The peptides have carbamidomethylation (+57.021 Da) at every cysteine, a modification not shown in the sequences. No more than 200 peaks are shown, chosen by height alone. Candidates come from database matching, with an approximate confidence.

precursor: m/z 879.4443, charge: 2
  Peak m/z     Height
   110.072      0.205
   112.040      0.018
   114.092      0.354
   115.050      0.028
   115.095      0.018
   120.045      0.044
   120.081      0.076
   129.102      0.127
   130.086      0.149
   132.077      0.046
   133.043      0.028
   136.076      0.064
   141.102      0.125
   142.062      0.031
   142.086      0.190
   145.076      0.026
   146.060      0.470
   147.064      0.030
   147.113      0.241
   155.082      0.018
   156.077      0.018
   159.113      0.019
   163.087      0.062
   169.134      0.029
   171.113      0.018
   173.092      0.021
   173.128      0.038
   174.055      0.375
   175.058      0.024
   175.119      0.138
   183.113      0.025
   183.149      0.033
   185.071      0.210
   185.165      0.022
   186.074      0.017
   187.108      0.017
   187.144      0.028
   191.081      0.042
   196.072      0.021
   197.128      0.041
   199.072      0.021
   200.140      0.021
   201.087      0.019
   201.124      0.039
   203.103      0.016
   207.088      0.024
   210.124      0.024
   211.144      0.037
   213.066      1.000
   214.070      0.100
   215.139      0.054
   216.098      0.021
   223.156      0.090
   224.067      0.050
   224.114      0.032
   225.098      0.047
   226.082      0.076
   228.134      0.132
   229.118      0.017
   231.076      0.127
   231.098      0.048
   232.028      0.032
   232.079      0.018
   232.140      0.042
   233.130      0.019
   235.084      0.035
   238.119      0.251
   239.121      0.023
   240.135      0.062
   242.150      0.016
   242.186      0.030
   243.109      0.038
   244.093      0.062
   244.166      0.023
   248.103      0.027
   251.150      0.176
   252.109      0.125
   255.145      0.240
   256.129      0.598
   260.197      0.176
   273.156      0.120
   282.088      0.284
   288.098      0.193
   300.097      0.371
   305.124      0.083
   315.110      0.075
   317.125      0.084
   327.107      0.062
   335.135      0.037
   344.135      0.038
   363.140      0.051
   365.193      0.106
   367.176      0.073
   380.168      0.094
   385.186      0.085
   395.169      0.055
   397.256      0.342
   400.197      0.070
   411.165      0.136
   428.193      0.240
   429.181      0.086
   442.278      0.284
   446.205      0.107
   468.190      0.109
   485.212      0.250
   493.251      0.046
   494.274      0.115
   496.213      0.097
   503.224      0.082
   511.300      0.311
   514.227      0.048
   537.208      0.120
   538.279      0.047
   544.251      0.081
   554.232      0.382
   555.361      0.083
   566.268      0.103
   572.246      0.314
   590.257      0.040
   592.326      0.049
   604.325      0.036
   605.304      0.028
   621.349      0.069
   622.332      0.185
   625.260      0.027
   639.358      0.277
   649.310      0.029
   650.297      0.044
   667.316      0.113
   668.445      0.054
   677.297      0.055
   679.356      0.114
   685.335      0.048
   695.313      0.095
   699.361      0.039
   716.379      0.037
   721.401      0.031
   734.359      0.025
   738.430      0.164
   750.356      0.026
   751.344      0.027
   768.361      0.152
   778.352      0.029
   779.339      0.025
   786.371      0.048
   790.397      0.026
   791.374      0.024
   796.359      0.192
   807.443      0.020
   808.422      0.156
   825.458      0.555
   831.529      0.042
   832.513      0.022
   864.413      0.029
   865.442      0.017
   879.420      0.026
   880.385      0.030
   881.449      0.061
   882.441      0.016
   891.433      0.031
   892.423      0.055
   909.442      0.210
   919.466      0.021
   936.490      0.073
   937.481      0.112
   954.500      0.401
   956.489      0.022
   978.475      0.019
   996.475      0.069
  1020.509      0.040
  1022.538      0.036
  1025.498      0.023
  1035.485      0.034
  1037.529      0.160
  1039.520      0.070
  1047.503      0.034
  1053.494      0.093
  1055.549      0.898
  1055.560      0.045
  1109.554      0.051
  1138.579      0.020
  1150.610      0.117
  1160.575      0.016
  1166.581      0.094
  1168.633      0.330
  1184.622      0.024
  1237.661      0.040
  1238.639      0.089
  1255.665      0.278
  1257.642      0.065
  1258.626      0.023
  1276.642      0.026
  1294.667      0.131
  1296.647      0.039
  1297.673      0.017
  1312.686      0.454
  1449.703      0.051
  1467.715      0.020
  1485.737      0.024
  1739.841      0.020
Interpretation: INW(+31.99)GSLTESVQNHIK, high
Molecular formula: C76H120N22O26 | Calculated mass: 1756.8744 Da | Error: -0.2 ppm | Measured neutral mass: 1756.874 Da
Fragment assignments: y1 +K 147.113, y2 +I 260.197, y3 +H 397.256, y4 +N 511.300, y5 +Q 639.358, y6 +V 738.430, y7 +S 825.458, y8 +E 954.500, y9 +T 1055.549, y10 +L 1168.633, y11 +S 1255.665, y12 +G 1312.686, b2 +IN 228.134, b3 +W(+31.99) 446.205, b4 +G 503.224, b5 +S 590.257, y1-H2O 129.102, y1-NH3 130.086, y2-H2O 242.186, y4-NH3 494.274, y5-NH3 622.332, y6-NH3 721.401, y7-H2O 807.443, y8-H2O 936.490, y8-NH3 937.481, y9-H2O 1037.529, y11-H2O 1237.661, y11-NH3 1238.639, y12-H2O 1294.667, b2-H2O 210.124, b3-H2O 428.193, b3-NH3 429.181, b4-H2O 485.212, b5-H2O 572.246, b6-H2O 685.335, b7-H2O 786.371, a2 200.140, internal SV-CO 159.113, internal SL-CO 173.128, internal SL-H2O 183.113, internal SV 187.108, internal LT-CO 187.144, internal LT-H2O 197.128, internal SL 201.124, internal TE-CO 203.103, internal LT 215.139, internal HI-CO 223.156, internal NH-CO 224.114, internal TE 231.098, internal QN 243.109, internal HI 251.150, internal NH 252.109, internal NHI 365.193, internal QNH 380.168, internal QNHI 493.251, imm. H 110.072

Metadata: Species listed for the study: Spodoptera frugiperda and Trichoplusia ni. Sample details: strain: Sf21; material: cells; extract: tryptic peptides, high pH reversed-phase prefractionated; method: MaxQuant Andromeda peak list, HCD FTMS. The digest was prepared with trypsin. Note that fragments of known charge are reported as if singly charged.